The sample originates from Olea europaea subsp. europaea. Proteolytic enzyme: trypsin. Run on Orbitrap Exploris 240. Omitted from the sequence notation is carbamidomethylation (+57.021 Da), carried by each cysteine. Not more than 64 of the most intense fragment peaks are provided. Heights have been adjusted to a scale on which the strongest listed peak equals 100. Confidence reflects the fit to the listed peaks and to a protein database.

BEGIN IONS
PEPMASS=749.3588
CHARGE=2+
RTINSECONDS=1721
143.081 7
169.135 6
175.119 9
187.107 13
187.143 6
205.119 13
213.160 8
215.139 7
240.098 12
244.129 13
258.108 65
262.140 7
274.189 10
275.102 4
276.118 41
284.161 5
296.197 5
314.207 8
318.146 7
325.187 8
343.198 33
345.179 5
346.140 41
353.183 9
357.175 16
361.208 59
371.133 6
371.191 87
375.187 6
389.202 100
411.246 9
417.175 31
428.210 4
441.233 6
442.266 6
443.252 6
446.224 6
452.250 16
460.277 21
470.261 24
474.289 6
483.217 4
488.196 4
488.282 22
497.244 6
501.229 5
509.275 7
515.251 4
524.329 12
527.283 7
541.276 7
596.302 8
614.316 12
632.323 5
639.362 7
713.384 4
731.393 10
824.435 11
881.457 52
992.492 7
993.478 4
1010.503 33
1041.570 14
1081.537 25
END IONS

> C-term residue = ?
Arginine, symbol R.

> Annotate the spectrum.
y1 175.119, y2 274.189, y3 411.246, y4 524.329, y5 639.362, y7 824.435, y8 881.457, y8^2+ 441.233, y9 1010.503, y10 1081.537, y10^2+ 541.276, b2 275.102, b3 346.140, b4 417.175, y9-H2O 992.492, y9-NH3 993.478, y9-NH3^2+ 497.244, a3 318.146, AEG-H2O internal 240.098, AEG internal 258.108, QDL internal 357.175

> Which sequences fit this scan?
[-17.0265]-QYAAAEGGQDLHVR
Est. probability: 0.99
Lower-ranked matches: -

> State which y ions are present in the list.
y1, y2, y3, y4, y5, y7, y8, y9 and y10.

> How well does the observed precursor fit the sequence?
The error is +1.5 ppm, given a calculated m/z of 749.3577.